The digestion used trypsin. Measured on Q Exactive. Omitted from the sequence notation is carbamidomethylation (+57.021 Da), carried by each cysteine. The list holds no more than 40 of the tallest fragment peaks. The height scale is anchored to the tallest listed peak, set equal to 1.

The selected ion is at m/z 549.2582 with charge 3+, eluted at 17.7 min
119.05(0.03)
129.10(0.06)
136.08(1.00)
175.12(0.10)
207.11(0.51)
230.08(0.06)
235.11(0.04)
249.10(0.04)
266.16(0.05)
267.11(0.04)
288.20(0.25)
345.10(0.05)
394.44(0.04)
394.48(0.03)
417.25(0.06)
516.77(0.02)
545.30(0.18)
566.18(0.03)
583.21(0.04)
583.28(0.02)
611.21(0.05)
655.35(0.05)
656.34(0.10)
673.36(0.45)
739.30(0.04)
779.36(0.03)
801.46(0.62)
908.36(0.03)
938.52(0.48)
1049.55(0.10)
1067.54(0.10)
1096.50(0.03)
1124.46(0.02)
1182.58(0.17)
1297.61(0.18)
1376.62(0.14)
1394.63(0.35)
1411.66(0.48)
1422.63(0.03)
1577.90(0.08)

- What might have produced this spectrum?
  1. AYNDDEHKQQELR, almost certain

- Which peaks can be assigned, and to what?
  - 136.08: imm(Y)
- 801.46: y(6)
- 207.11: a(2)
- 1411.66: y(11)
- 938.52: y(7)
- 673.36: y(5)
- 1394.63: y(11)-NH3
- 288.20: y(2)
- 1297.61: y(10)
- 545.30: y(4)
- 1182.58: y(9)
- 175.12: y(1)
- 656.34: y(5)-NH3
- 1049.55: y(8)-H2O
- 417.25: y(3)
- 230.08: ND internal
- 655.35: y(5)-H2O
- 266.16: HK internal
- 345.10: NDD internal
- 235.11: b(2)
- 249.10: EH-H2O internal
- 267.11: EH internal
- 779.36: y(12)-NH3++
- 583.28: y(9)-NH3++

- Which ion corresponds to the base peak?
  The peak at m/z 136.08 is the ion imm(Y), which here means the immonium ion of tyrosine.

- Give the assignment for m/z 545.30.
  It is y(4) at m/z 545.30: the last 4 residues (QELR), charge 1+.